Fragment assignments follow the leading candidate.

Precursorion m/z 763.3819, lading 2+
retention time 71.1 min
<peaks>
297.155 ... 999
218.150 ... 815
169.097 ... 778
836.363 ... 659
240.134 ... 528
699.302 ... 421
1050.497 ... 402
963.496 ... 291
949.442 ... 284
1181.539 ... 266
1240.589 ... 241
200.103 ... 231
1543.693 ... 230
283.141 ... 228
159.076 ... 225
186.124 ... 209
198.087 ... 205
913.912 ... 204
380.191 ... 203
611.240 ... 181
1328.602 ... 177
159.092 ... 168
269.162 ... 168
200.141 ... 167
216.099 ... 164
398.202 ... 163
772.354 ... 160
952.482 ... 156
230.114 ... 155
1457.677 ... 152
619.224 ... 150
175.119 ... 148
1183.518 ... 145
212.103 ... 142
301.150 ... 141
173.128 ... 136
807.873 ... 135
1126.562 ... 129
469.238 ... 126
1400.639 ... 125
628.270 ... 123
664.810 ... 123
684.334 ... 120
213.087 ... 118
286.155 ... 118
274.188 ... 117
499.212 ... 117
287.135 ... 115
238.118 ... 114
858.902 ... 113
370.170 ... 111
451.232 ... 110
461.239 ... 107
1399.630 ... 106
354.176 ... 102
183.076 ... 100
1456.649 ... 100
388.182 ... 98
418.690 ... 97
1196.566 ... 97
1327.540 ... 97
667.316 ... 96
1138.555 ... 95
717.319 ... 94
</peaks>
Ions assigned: 175.119 -> y1+ | 963.496 -> y9+ | 1126.562 -> y10+ | 1240.589 -> y11+ | 286.155 -> b2+ | 836.363 -> b7-H2O+ | 159.092 -> W immonium
Sequences that fit: {"VWNYGYANAQAIR": "90%"}
Modified residues: none
Formula: C70H100N20O19
Calculated monoisotopic mass: 1524.7474 Da
Precursor mass error: +1.2 ppm
Bonds covered: 4 of 12
Protein match: Leucine--tRNA ligase (leuS, Q1LJ30)
Residues: 690-702
Measured neutral mass: 1524.749 Da

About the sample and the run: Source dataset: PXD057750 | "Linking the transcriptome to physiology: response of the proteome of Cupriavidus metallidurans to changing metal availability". The sample is from Cupriavidus metallidurans CH34. The protease here was trypsin. MS instrument: Orbitrap Exploris 480 | fragmentation: HCD.